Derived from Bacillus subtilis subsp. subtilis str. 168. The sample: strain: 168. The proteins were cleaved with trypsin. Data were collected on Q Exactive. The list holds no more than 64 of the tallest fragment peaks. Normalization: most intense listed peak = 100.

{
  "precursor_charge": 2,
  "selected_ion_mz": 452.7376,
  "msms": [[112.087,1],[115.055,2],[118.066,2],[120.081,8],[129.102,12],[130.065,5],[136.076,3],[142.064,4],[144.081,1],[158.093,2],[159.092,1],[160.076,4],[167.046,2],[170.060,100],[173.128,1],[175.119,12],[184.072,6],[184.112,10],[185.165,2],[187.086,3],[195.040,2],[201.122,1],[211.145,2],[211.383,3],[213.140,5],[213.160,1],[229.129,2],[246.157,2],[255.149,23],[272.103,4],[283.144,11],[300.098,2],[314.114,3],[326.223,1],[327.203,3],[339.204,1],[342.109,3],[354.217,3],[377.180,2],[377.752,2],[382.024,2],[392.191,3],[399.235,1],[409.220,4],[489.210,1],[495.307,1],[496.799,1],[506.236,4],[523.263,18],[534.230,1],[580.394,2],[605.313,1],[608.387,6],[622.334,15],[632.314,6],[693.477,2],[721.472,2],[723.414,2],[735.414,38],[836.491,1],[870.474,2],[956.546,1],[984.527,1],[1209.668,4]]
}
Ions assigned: nothing assigned
Candidate sequences: unidentified